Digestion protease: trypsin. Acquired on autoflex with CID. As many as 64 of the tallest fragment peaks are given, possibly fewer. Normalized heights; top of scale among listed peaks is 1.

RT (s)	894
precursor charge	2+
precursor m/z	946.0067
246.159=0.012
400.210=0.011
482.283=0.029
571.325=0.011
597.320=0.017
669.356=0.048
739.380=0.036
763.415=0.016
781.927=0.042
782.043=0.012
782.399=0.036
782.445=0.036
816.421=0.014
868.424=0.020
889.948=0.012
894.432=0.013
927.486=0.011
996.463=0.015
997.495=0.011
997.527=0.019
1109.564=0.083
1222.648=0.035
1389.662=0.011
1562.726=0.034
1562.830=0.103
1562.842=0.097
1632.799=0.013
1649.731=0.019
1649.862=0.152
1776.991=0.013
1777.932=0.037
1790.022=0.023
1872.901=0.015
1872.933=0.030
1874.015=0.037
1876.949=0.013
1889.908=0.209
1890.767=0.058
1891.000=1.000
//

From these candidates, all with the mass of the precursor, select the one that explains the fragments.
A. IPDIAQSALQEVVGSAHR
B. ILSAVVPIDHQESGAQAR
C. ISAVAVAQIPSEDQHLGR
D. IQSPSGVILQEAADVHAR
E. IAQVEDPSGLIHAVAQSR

The answer is D. b and y ion matches: 1 for A, 2 for B, 2 for C, 13 for D and 1 for E.

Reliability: 99%
Marked peaks:
y2+	246.16
y4+	482.28
y5+	597.32
b7+	669.36
y7+	739.38
y15++	781.93
b8+	782.45
y16-H2O++	816.42
y8+	868.42
y10+	1109.56
y11+	1222.65
y15+	1562.83
y16+	1649.86
y17+	1777.93
prec+	1891.00